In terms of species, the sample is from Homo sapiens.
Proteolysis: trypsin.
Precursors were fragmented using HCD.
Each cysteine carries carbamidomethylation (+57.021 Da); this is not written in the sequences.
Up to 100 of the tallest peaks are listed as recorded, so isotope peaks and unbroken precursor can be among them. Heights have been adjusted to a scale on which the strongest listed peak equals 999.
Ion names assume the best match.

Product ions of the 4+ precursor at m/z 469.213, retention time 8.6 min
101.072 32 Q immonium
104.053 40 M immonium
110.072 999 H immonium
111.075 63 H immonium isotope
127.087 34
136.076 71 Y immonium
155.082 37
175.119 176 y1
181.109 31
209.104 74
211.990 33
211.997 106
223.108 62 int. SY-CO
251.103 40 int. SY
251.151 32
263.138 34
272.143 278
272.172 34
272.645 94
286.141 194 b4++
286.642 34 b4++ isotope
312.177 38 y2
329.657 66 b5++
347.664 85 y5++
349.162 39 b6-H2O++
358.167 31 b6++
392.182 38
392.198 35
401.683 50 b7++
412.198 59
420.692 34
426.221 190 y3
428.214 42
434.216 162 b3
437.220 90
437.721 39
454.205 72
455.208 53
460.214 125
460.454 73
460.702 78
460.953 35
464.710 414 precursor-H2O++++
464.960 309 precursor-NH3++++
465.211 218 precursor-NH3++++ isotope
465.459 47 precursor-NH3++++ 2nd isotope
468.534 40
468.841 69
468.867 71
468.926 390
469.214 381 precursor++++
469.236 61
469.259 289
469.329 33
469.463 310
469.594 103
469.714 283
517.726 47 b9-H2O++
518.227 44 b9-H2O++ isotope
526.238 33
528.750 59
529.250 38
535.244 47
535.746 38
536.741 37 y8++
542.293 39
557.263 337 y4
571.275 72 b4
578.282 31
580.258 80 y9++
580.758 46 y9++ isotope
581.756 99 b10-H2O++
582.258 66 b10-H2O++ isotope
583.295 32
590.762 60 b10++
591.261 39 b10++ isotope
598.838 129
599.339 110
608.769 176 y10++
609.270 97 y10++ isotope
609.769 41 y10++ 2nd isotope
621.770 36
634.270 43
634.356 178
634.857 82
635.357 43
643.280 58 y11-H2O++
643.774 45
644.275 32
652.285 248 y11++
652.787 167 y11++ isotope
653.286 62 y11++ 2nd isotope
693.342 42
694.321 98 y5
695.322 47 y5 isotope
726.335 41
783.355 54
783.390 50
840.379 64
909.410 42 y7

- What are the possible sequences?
  (carb)-RFSHSGSYSQHMNHR
Confidence: 0.99

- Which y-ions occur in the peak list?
  y1, y2, y3, y4, y5, y7, y8, y9, y10 and y11.

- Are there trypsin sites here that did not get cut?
  1 skipped, after R1.

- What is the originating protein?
  Zinc finger E-box-binding homeobox 1 (ZEB1, P37275), residues 968 to 982 (shared; other genes: 1).